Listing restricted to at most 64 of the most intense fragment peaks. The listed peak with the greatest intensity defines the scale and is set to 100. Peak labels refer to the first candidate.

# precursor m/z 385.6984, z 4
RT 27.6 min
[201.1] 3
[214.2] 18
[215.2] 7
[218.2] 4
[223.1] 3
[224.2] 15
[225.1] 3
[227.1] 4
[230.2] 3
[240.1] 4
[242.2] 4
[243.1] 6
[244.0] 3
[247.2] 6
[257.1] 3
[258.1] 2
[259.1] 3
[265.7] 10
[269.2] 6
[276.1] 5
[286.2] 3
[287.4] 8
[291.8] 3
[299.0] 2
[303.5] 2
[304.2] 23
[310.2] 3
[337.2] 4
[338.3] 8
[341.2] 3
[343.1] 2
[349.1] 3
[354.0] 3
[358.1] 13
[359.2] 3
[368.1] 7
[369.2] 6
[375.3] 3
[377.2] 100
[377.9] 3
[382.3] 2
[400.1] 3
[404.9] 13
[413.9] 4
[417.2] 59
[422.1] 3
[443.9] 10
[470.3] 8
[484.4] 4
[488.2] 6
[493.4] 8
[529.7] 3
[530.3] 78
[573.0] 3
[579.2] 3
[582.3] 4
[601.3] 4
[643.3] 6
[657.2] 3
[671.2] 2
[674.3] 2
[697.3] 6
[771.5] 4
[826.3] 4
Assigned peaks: 826.3 is y6, 470.3 is y7^2+ +L, 230.2 is b2 +TK, 488.2 is b4 +EE, 601.3 is b5 +I, 358.1 is b6^2+ +L, 404.9 is y6-H2O^2+
Candidate: TKEEILEDC(cam)FKK (confidence 0.90)
PTMs: carbamidomethylation on C9
Monoisotopic mass: 1538.7650 Da
Mass error: -0.4 ppm
Share of listed intensity explained: 9%
Bond coverage: 4 of 11
Protein: Heptaprenyl diphosphate synthase component 1 (hepS, P31112)
Location: 201-212
Measured neutral mass: 1538.764 Da
Order not fixed by the main ion series: T1-K2, E7-K12

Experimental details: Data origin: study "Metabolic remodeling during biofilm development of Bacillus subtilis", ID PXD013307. Taxon: Bacillus subtilis subsp. subtilis NCIB 3610 = ATCC 6051 = DSM 10. Enzyme used for proteolysis: trypsin. Precursors were fragmented using HCD. Fragment masses are of low resolution, good to about 0.5 m/z.